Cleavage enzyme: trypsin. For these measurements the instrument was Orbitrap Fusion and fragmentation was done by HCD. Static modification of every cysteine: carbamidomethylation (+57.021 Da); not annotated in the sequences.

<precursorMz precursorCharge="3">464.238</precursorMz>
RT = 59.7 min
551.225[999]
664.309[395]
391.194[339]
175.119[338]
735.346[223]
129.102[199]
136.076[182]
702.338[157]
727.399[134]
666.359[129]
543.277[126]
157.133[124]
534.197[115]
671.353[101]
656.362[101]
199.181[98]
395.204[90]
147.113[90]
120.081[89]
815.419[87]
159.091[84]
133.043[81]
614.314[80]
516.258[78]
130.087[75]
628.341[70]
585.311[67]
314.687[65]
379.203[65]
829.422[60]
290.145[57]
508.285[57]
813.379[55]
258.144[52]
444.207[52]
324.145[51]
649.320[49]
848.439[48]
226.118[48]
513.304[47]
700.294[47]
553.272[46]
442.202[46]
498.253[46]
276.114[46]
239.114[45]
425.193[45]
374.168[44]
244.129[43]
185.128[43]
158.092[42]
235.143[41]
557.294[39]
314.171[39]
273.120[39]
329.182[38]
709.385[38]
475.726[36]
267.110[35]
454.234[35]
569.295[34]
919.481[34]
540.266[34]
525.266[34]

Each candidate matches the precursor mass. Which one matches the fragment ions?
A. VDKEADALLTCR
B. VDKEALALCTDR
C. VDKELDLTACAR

B.

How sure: 99%
Fragment matches:
m/z 133.043: C(cam) immonium
m/z 157.133: internal-AL-CO
m/z 158.092: y1-NH3
m/z 175.119: y1
m/z 185.128: internal-AL
m/z 244.129: internal-DK
m/z 258.144: internal-KE
m/z 267.110: y4-H2O++
m/z 273.120: y2-NH3
m/z 276.114: y4++
m/z 290.145: y2
m/z 314.171: internal-EAL
m/z 324.145: y5-NH3++
m/z 329.182: internal-KEA
m/z 374.168: y3-NH3
m/z 391.194: y3
m/z 444.207: internal-DKEA
m/z 454.234: b4-H2O
m/z 525.266: b5-H2O
m/z 534.197: y4-NH3
m/z 543.277: b5
m/z 551.225: y4
m/z 656.362: b6
m/z 664.309: y5
m/z 709.385: b7-H2O
m/z 727.399: b7
m/z 735.346: y6